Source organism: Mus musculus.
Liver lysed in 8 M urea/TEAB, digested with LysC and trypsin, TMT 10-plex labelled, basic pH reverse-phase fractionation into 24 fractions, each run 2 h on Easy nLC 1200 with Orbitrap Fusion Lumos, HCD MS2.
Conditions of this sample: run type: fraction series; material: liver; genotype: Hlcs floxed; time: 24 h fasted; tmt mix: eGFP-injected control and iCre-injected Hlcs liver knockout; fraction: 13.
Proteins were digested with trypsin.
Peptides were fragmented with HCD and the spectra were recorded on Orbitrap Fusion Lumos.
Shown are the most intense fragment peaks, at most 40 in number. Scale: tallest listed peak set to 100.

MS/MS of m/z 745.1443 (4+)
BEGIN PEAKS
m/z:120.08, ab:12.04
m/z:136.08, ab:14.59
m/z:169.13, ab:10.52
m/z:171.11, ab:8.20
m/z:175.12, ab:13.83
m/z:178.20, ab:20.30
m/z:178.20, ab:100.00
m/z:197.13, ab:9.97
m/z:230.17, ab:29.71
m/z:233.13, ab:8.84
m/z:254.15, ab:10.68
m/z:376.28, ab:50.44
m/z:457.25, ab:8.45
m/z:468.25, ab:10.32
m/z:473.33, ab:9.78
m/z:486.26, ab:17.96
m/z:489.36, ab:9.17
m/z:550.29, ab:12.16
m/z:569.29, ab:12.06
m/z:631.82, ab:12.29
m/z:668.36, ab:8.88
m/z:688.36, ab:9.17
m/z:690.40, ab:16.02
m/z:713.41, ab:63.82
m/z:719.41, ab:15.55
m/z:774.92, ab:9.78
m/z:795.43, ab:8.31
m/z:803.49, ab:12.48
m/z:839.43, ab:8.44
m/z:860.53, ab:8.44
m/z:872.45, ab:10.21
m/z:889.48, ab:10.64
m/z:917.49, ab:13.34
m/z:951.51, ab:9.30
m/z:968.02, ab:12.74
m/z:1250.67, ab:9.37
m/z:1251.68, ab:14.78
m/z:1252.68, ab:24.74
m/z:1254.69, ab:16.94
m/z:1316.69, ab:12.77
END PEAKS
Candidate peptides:
1. TPEIQVQALTGPNQGITEILM[Oxidation]NRPNAR | uncertain
2. TPEIQVQALTGP[Oxidation]NQGITEILMNRPNAR | outside chance
Precursor neutral mass: 2976.548 Da
Matched peaks, taking the likeliest candidate: 175.12 y1, 1316.69 y24-18(2+), 569.29 b5, 668.36 b6, 457.25 y4, 171.11 a2